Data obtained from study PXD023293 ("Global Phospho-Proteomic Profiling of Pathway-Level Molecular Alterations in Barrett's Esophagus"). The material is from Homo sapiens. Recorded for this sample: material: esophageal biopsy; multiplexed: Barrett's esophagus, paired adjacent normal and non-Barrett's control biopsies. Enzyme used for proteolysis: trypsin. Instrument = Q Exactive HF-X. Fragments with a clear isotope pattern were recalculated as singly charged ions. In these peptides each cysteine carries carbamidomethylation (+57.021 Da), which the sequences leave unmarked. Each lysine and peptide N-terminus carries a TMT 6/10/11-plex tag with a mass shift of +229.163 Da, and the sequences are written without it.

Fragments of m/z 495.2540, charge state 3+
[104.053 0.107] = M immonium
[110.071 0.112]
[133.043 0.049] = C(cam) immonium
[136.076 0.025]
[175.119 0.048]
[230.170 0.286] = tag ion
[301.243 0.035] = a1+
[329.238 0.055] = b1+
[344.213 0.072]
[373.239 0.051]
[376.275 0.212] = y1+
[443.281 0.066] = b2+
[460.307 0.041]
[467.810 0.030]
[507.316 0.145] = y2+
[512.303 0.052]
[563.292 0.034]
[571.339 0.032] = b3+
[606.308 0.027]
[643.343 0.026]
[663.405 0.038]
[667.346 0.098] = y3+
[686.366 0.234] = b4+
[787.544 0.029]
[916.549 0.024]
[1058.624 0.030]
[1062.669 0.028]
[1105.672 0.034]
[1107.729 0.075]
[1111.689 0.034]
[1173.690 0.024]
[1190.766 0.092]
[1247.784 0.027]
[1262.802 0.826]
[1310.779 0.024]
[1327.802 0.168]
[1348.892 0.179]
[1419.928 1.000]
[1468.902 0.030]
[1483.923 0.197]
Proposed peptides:
1. VNQDMCMK (confidence 99%)
Modifications: only the fixed ones; Chemical formula: C55[13C]8H108N14[15N]2O18S3; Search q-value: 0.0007